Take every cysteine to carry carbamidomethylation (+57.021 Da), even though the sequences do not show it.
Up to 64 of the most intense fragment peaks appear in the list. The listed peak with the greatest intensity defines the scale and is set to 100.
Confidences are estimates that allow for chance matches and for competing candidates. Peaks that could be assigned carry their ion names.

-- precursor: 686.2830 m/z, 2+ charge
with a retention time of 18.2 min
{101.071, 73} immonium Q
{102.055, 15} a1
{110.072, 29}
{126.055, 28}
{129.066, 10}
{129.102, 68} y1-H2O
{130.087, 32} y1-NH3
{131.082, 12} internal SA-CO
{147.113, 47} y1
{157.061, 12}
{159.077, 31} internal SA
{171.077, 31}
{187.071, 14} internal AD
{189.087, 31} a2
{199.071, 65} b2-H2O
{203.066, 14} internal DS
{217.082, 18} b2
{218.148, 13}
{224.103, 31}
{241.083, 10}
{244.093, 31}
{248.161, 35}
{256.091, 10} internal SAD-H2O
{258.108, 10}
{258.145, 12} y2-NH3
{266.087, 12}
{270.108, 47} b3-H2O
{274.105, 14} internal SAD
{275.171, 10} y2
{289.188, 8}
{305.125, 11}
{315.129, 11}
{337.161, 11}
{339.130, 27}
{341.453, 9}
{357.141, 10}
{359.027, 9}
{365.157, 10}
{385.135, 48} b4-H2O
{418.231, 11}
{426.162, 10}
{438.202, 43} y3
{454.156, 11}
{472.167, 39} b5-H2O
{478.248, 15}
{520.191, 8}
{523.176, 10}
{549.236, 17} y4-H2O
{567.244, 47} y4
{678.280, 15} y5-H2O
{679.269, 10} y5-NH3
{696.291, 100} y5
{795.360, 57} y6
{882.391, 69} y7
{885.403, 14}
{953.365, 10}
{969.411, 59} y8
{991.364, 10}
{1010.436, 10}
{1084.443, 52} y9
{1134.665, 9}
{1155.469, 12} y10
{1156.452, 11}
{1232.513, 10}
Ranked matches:
1. ESADSSVEEM(+31.99)QK, 0.90
Mods: dioxidation on M10 | Elemental formula: C52H86N14O27S | Calculated mass: 1370.5508 Da | Matched intensity: 68% | Cleavages seen: 10 of 11 | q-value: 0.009 | Measured neutral mass: 1370.551 Da | Stretches of unproven order: E1-S2

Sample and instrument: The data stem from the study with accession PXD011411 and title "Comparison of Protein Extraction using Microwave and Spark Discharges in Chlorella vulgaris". Sample from Chlorella vulgaris. Experimental condition: material: whole cells; treatment: spark discharge; extract: pellet; time: directly processed. Peptides were produced with trypsin as the protease. The spectra come from Q Exactive, and fragmentation was by HCD.